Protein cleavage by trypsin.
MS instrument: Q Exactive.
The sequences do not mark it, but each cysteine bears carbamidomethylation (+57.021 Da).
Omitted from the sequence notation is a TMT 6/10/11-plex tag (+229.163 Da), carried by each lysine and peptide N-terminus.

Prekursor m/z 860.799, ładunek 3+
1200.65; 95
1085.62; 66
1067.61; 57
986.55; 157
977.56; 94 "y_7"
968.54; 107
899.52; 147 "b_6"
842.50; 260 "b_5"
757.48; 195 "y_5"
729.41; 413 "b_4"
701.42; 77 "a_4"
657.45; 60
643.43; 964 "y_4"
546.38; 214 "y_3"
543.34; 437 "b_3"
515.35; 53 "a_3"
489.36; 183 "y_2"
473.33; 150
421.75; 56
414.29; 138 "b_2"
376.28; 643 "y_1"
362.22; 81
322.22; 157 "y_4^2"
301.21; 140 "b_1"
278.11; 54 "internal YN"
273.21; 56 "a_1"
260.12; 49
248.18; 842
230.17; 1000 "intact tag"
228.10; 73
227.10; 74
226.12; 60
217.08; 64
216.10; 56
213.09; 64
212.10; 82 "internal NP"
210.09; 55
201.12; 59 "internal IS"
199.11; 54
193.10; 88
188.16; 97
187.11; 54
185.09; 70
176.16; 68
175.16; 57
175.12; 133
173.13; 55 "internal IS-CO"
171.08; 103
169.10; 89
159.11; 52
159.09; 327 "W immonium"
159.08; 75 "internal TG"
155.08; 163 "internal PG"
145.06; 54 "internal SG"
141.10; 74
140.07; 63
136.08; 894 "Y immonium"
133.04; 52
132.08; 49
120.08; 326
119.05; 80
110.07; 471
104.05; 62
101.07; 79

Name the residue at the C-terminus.
Lysine, symbol K.

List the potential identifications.
1. ALEWLGDISSGGSTGYNPGLK (0.99)

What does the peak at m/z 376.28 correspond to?
At m/z 376.28 the ion is y_1, which denotes the last residue (K), charge 1+.

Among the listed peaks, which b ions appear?
b1, b2, b3, b4, b5 and b6.